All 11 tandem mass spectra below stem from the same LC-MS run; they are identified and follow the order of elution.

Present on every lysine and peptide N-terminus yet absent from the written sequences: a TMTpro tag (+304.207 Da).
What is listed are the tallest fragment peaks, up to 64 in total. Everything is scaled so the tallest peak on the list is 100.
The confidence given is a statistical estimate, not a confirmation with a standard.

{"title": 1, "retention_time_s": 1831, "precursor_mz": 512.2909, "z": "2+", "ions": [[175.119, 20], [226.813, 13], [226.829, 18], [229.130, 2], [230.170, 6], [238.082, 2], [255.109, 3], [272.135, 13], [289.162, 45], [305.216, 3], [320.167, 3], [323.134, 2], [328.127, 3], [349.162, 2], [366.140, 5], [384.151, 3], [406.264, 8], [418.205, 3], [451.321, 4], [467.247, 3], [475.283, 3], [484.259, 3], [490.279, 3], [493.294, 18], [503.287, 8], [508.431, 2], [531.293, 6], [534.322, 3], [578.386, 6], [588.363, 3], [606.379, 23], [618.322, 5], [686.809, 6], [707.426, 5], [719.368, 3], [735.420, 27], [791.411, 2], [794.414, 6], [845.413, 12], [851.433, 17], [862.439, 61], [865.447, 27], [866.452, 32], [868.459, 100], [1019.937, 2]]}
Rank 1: TSIEGGR
Conf.: near certain
Monoisotopic mass: 1022.5681 Da
Precursor mass error: -0.8 ppm
Cleavages seen: 5 of 6
What each peak is: 175.119 = y1; 272.135 = y3-NH3; 289.162 = y3; 305.216 = whole tag; 406.264 = b1; 418.205 = y4; 475.283 = b2-H2O; 493.294 = b2; 503.287 = p-H2O^2; 531.293 = y5; 578.386 = a3; 588.363 = b3-H2O; 606.379 = b3; 618.322 = y6; 707.426 = a4; 735.420 = b4

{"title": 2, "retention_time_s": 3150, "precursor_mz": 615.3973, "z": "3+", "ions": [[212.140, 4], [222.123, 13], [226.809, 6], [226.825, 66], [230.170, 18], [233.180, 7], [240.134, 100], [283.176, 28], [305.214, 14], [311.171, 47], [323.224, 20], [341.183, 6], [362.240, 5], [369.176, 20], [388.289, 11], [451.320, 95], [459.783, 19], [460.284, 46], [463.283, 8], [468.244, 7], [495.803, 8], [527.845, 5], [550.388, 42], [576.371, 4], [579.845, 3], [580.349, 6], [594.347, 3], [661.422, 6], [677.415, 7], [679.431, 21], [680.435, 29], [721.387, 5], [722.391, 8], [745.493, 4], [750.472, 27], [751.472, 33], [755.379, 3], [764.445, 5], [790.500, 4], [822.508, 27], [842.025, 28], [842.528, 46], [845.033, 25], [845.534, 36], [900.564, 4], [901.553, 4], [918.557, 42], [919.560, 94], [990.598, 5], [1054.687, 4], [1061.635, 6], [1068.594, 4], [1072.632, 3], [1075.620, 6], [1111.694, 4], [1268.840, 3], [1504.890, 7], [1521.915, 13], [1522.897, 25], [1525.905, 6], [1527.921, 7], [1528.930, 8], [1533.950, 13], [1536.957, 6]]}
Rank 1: GTITINGKK
Conf.: very likely
Monoisotopic mass: 1843.1713 Da
Precursor mass error: -0.6 ppm
Cleavages seen: 6 of 8
What each peak is: 305.214 = whole tag; 362.240 = b1; 451.320 = y1; 463.283 = b2; 527.845 = y4^2; 576.371 = b3; 677.415 = b4; 790.500 = b5; 1054.687 = y4; 1268.840 = y6

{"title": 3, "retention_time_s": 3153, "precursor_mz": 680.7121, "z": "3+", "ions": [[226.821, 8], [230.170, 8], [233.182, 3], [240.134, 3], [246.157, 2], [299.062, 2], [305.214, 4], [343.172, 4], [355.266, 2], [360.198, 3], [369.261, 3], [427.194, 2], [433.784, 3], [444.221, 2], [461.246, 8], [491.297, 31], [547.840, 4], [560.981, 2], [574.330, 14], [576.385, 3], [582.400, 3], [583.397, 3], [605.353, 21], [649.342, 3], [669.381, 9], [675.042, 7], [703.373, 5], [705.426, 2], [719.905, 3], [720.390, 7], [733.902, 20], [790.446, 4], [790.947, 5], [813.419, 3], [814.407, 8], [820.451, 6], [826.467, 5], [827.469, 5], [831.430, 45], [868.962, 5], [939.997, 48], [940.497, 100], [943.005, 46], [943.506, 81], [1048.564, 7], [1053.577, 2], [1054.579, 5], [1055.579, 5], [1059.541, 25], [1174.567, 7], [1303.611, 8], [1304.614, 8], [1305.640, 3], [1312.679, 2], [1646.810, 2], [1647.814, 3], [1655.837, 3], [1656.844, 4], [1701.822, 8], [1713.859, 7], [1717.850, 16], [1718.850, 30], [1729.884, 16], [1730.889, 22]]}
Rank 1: KEDIDQEITNAR
Conf.: near certain
Monoisotopic mass: 2039.1144 Da
Precursor mass error: +0.0 ppm
Cleavages seen: 10 of 11
What each peak is: 246.157 = y2; 305.214 = whole tag; 343.172 = y3-NH3; 360.198 = y3; 369.261 = b1^2; 433.784 = b2^2; 444.221 = y4-NH3; 461.246 = y4; 491.297 = b3^2; 547.840 = b4^2; 574.330 = y5; 605.353 = b5^2; 669.381 = b6^2; 675.042 = p-NH3^3; 703.373 = y6; 733.902 = b7^2; 790.446 = b8^2; 790.947 = b8^2+i; 813.419 = y7-H2O; 814.407 = y7-NH3; 831.430 = y7; 1059.541 = y9; 1174.567 = y10; 1303.611 = y11; 1304.614 = y11+i

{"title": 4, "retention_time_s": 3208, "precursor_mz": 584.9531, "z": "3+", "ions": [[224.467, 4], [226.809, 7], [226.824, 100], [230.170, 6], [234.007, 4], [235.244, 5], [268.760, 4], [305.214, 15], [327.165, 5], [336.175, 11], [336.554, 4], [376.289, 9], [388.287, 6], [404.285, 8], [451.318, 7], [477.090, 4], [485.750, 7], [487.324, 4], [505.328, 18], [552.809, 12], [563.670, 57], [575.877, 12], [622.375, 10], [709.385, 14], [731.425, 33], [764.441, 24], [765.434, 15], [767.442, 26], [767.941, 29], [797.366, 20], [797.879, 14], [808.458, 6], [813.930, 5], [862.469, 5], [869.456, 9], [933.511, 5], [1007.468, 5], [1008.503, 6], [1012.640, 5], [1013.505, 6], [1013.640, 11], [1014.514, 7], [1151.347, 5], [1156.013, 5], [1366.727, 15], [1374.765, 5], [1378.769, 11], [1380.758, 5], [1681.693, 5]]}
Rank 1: VTPEMAPQTEQM(+15.99)A
Conf.: very likely
Monoisotopic mass: 1751.8395 Da
Precursor mass error: -1.1 ppm
Cleavages seen: 5 of 12
What each peak is: 305.214 = whole tag; 376.289 = a1; 404.285 = b1; 487.324 = b2-H2O; 505.328 = b2; 731.425 = b4; 862.469 = b5; 933.511 = b6

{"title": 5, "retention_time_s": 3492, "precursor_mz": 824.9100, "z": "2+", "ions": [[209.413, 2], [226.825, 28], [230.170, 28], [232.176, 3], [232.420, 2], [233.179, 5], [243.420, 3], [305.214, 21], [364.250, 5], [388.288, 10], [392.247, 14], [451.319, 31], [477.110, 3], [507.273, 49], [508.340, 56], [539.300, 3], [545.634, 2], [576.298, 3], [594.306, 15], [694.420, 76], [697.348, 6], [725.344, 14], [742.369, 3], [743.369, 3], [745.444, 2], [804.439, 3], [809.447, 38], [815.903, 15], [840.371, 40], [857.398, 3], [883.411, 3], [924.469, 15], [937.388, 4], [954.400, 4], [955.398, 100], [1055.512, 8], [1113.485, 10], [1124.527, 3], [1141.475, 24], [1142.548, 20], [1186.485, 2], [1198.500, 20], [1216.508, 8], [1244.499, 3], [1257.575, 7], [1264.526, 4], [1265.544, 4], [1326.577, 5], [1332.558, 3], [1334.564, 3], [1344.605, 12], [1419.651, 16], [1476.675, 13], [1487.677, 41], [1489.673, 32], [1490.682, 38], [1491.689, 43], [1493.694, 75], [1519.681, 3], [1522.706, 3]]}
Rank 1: SDSMDDWGK
Conf.: near certain
Monoisotopic mass: 1647.8060 Da
Precursor mass error: -0.3 ppm
Cleavages seen: 8 of 8
What each peak is: 305.214 = whole tag; 364.250 = a1; 392.247 = b1; 451.319 = y1; 507.273 = b2; 508.340 = y2; 576.298 = b3-H2O; 594.306 = b3; 694.420 = y3; 697.348 = a4; 725.344 = b4; 809.447 = y4; 815.903 = p-H2O^2; 840.371 = b5; 924.469 = y5; 937.388 = b6-H2O; 955.398 = b6; 1055.512 = y6; 1113.485 = a7; 1124.527 = y7-H2O; 1141.475 = b7; 1142.548 = y7; 1198.500 = b8; 1257.575 = y8

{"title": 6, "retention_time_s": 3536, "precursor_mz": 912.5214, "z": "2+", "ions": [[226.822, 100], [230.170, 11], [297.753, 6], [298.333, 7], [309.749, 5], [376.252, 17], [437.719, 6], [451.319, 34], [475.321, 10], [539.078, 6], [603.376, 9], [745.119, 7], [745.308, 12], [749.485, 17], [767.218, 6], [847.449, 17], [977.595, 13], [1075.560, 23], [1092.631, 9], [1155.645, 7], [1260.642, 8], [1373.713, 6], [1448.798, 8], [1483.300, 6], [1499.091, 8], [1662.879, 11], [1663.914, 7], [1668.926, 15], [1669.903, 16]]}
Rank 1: AVQEDLDGQIK
Conf.: near certain
Monoisotopic mass: 1823.0286 Da
Precursor mass error: -0.2 ppm
Cleavages seen: 8 of 10
What each peak is: 376.252 = b1; 451.319 = y1; 475.321 = b2; 603.376 = b3; 749.485 = y4; 847.449 = b5; 977.595 = y6; 1075.560 = b7; 1092.631 = y7; 1260.642 = b9; 1373.713 = b10; 1448.798 = y10

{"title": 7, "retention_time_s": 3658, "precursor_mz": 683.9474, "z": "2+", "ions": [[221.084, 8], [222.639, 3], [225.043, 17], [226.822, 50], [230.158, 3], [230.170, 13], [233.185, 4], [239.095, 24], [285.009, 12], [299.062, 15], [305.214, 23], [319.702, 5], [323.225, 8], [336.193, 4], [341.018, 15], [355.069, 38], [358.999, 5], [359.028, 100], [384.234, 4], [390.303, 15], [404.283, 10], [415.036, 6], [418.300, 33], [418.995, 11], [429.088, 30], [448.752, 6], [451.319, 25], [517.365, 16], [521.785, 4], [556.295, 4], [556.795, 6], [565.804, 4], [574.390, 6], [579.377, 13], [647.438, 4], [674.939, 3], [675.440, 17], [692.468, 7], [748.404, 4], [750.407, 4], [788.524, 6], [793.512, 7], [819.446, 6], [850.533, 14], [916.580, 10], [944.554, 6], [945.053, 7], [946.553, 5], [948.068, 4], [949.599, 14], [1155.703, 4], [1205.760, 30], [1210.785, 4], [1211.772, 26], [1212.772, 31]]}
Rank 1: IVGTIQK
Conf.: near certain
Monoisotopic mass: 1365.8841 Da
Precursor mass error: -2.8 ppm
Cleavages seen: 6 of 6
What each peak is: 305.214 = whole tag; 390.303 = a1; 418.300 = b1; 451.319 = y1; 517.365 = b2; 574.390 = b3; 579.377 = y2; 647.438 = a4; 674.939 = p-H2O^2; 675.440 = b4; 692.468 = y3; 788.524 = b5; 793.512 = y4; 850.533 = y5; 916.580 = b6; 949.599 = y6

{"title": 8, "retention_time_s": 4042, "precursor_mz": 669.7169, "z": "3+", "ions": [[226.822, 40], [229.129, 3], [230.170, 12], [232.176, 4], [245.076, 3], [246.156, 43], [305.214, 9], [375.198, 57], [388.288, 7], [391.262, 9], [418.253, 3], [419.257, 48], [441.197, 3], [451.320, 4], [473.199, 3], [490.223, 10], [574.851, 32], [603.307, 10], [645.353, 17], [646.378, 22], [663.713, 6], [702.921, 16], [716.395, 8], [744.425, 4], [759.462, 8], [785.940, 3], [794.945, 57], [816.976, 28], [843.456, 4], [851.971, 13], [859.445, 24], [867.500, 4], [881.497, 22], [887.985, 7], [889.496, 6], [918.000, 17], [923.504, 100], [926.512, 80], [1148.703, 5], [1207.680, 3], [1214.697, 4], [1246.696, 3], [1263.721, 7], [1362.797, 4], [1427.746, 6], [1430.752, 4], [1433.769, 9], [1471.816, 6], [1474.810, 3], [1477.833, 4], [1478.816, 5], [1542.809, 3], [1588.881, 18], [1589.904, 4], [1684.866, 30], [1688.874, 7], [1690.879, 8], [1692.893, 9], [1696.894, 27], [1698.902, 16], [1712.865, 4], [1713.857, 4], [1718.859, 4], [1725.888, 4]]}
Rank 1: NPEVDKLIDEAR
Conf.: near certain
Monoisotopic mass: 2006.1293 Da
Precursor mass error: -0.2 ppm
Cleavages seen: 9 of 11
What each peak is: 229.129 = y2-NH3; 245.076 = int DE; 246.156 = y2; 305.214 = whole tag; 375.198 = y3; 391.262 = a1; 419.257 = b1; 441.197 = int PEVD; 473.199 = y4-NH3; 490.223 = y4; 574.851 = y7^2; 603.307 = y5; 645.353 = b3; 646.378 = b6^2; 663.713 = p-H2O^3; 702.921 = b7^2; 716.395 = y6; 744.425 = b4; 759.462 = b8^2; 785.940 = y11-H2O^2; 794.945 = y11^2; 816.976 = b9^2; 859.445 = b5; 881.497 = b10^2; 1148.703 = y7; 1246.696 = y8-NH3; 1263.721 = y8; 1362.797 = y9; 1474.810 = y10-NH3; 1588.881 = y11

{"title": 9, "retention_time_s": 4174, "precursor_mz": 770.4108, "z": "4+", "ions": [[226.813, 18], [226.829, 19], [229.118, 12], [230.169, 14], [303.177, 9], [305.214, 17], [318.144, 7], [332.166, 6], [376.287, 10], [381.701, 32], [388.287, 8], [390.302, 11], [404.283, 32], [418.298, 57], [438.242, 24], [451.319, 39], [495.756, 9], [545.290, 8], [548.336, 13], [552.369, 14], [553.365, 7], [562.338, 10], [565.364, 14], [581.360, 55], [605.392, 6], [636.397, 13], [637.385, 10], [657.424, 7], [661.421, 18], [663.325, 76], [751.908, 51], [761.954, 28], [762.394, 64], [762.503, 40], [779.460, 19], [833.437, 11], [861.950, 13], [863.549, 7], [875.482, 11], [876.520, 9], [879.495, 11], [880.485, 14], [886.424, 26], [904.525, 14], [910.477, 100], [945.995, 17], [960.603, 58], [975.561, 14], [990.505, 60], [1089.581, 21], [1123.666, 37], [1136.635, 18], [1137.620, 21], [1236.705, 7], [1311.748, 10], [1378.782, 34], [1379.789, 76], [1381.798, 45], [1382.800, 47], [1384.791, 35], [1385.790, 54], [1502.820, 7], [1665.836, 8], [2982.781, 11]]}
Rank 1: ENDVIDVVAPGYPSKPEEVEGAR
Conf.: near certain
Monoisotopic mass: 3077.6166 Da
Precursor mass error: -0.8 ppm
Cleavages seen: 12 of 22
What each peak is: 303.177 = y3; 305.214 = whole tag; 318.144 = int PGY; 663.325 = b3; 751.908 = y11^2; 762.394 = b4; 833.437 = y12^2; 861.950 = y13^2; 875.482 = b5; 886.424 = y8; 910.477 = y14^2; 945.995 = y15^2; 990.505 = b6; 1089.581 = b7; 1136.635 = b16-H2O^2; 1502.820 = y11
Likely also present: VGSLGWANK (2+, m/z 770.46): 451.319 = y1; 548.336 = b3; 565.364 = y2; 636.397 = y3; 661.421 = b4; 879.495 = y5; 904.525 = b6; 975.561 = b7

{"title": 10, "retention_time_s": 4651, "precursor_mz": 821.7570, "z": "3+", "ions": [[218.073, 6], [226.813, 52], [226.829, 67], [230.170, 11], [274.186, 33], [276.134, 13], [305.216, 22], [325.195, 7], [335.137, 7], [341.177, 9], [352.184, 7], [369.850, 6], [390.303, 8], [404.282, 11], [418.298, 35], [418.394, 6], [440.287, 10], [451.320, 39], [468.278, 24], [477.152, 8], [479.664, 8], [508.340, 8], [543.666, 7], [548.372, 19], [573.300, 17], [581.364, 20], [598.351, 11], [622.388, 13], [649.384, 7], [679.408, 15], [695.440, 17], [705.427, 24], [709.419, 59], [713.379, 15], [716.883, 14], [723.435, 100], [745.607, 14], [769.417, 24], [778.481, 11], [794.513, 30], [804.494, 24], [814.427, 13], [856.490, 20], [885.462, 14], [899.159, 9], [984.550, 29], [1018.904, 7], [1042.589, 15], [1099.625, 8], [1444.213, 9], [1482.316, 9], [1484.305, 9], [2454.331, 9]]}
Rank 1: YIQFQIGNYM(+15.99)ATDM(+15.99)K
Conf.: near certain
Monoisotopic mass: 2462.2471 Da
Precursor mass error: +0.8 ppm
Cleavages seen: 10 of 14
What each peak is: 305.216 = whole tag; 335.137 = int GNY; 440.287 = a1; 451.320 = y1; 468.278 = b1; 581.364 = b2; 598.351 = y2; 649.384 = y3-CH4SO; 709.419 = b3; 713.379 = y3; 814.427 = y4; 856.490 = b4; 885.462 = y5; 984.550 = b5

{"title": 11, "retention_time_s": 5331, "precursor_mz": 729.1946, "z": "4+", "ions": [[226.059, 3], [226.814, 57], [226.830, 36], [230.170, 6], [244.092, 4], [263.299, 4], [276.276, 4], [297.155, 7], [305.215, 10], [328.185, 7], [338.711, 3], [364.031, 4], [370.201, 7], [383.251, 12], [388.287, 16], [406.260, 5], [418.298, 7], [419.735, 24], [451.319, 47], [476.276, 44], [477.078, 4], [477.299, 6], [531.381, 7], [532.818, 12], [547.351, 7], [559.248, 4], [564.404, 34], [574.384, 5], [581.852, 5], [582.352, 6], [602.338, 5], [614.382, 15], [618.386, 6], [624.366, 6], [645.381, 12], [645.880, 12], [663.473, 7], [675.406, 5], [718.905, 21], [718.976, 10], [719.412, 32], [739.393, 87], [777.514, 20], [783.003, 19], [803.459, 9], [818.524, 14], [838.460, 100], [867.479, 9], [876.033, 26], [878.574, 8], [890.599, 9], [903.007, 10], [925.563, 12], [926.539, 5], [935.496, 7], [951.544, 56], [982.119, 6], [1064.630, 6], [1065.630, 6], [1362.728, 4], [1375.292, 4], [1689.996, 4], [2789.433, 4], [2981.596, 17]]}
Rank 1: TAFDVILVDAGANKINVIK
Conf.: near certain
Monoisotopic mass: 2912.7521 Da
Precursor mass error: -0.9 ppm
Cleavages seen: 16 of 18
What each peak is: 244.092 = int DAG; 305.215 = whole tag; 328.185 = int DVI; 406.260 = b1; 451.319 = y1; 477.299 = b2; 547.351 = int NK; 564.404 = y2; 618.386 = int ANK; 624.366 = b3; 663.473 = y3; 675.406 = int GANK; 718.976 = y7^2; 739.393 = b4; 777.514 = y4; 783.003 = y9^2; 818.524 = y10^2; 838.460 = b5; 876.033 = y11^2; 890.599 = y5; 925.563 = y12^2; 951.544 = b6; 982.119 = y13^2; 1064.630 = b7; 1065.630 = b7+i

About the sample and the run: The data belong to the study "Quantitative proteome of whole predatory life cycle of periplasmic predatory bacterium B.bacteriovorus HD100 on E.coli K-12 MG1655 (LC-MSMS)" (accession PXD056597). The material is from Bdellovibrio bacteriovorus HD100. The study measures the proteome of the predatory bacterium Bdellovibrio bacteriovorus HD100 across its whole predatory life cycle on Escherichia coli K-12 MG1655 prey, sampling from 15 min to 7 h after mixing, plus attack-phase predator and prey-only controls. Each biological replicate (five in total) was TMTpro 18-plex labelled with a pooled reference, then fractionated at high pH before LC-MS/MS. The sample: strain: HD100 and K-12 MG1655; material: cell pellet; genotype: wild type; medium: Ca/HEPES buffer. Cleaved with trypsin. Spectra from Orbitrap Fusion Lumos.